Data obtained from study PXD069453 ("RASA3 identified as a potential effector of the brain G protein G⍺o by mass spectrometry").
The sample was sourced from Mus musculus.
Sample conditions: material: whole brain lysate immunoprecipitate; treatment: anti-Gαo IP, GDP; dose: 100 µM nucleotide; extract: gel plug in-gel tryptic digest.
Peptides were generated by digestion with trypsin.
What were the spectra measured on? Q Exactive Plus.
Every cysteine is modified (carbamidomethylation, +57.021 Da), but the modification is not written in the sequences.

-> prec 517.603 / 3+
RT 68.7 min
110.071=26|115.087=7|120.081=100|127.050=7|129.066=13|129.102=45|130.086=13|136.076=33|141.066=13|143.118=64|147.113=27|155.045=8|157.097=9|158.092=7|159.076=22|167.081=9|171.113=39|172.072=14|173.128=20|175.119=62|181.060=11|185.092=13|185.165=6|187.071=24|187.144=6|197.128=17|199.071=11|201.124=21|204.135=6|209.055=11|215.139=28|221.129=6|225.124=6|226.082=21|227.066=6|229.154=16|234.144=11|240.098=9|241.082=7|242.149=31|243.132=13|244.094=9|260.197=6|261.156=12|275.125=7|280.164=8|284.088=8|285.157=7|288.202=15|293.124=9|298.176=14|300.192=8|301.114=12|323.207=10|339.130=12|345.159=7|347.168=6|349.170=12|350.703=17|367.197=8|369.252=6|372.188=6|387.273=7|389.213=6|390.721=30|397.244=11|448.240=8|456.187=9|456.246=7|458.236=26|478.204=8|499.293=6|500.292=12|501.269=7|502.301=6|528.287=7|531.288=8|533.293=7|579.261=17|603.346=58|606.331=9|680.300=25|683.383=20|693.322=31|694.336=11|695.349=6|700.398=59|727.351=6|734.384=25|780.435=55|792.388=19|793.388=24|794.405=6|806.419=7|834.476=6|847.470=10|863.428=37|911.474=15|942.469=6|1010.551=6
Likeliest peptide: ENPSLVMPPKPADR
Estimated probability: 99%
Theoretical neutral mass: 1549.7923 Da
Matched intensity: 17%
Precursor neutral mass: 1549.787 Da
Residues whose order the peaks leave open: E1-N2, P3-L5, P9-K10, P11-D13
Peak annotations: y1 175.119, y4 458.236, y6 683.383, y7 780.435, y7^2+ 390.721, y8 911.474, y8^2+ 456.246, y9 1010.551, b2 244.094, y1-NH3 158.092, y5-NH3^2+ 285.157, b2-H2O 226.082, b2-NH3 227.066
Likely interfering peptide: GNEMSEVLR, 2+, precursor 517.75. Ions: b2 172.072, y2 288.202, b3 301.114, y3 387.273, y5 603.346, y6 734.384, y7 863.428